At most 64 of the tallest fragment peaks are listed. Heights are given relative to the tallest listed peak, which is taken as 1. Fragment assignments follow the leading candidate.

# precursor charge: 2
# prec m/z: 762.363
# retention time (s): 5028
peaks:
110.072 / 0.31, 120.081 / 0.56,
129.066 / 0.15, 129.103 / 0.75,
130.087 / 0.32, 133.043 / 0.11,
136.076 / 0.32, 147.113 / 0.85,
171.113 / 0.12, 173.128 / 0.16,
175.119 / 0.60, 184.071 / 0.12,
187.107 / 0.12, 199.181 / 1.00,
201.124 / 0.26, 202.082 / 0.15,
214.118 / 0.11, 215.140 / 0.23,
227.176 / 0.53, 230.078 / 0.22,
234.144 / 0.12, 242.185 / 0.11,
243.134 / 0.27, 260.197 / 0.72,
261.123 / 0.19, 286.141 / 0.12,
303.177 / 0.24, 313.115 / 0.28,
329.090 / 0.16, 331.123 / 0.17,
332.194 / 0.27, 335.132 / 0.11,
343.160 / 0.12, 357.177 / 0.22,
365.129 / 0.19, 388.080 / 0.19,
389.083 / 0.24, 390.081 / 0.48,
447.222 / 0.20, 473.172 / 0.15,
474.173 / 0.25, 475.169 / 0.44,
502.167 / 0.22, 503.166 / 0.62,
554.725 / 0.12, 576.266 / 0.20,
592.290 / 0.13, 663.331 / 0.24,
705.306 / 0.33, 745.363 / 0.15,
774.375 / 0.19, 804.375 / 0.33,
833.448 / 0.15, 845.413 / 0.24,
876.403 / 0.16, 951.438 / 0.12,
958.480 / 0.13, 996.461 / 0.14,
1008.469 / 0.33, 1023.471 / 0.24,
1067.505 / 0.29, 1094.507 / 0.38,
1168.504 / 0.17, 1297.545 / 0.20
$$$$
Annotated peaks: 120.081 (imm F), 129.103 (y_1-H2O+), 130.087 (y_1-NH3+), 133.043 (imm C(cam)), 147.113 (y_1+), 199.181 (a_2+), 227.176 (b_2+), 332.194 (y_3+), 365.129 (C[+57.0215]GF internal), 447.222 (y_4+), 576.266 (y_5+), 705.306 (y_6+), 804.375 (y_7+), 951.438 (y_8+), 1008.469 (y_9+), 1168.504 (y_10+), 1297.545 (y_11+)
Matches: {"LLEC[+57.0215]GFVEEDGQK": 0.90}
Elemental formula: C65H102N16O24S
Theoretical neutral mass: 1522.6974 Da
Intensity explained: 37%
Cleavages seen: 10 of 12
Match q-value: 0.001
Source protein: PDZ and LIM domain protein Zasp (alp-1, G5EFL5)
Protein positions: 1286-1298
Species: Caenorhabditis elegans
Observed mass: 1522.711 Da
Order not fixed by the main ion series: G11-Q12

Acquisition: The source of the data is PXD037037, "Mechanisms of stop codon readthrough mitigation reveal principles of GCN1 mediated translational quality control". The study covers Caenorhabditis elegans and Homo sapiens. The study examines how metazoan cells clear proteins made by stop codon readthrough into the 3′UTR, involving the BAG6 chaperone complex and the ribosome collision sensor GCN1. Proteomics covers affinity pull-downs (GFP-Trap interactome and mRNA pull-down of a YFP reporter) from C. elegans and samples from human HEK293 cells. Proteins were cut into peptides with trypsin. MS/MS on Q Exactive HF, fragmentation by HCD.